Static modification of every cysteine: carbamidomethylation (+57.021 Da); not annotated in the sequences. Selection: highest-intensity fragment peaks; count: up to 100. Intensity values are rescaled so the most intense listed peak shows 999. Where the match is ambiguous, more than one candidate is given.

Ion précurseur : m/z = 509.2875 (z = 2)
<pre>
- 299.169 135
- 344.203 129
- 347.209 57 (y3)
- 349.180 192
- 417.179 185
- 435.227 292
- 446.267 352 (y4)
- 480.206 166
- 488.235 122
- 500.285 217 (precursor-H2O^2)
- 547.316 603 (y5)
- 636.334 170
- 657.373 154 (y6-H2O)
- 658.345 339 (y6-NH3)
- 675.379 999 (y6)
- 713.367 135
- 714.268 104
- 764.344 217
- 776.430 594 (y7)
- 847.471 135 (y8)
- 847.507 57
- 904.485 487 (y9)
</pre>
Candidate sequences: {"LGATQTVTAR": "99%"}
Error: -1.0 ppm
Matched intensity: 67%
Bond coverage: 7 of 9
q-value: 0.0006
Neutral mass: 1016.560 Da
Cleavage: one end was not made by the enzyme
Stretches of unproven order: T8-R10

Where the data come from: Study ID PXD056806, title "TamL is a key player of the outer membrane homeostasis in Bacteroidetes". organism=Flavobacterium johnsoniae. The sample: medium: CYE medium. The proteins had been digested by trypsin. Note that the instrument was timsTOF Pro.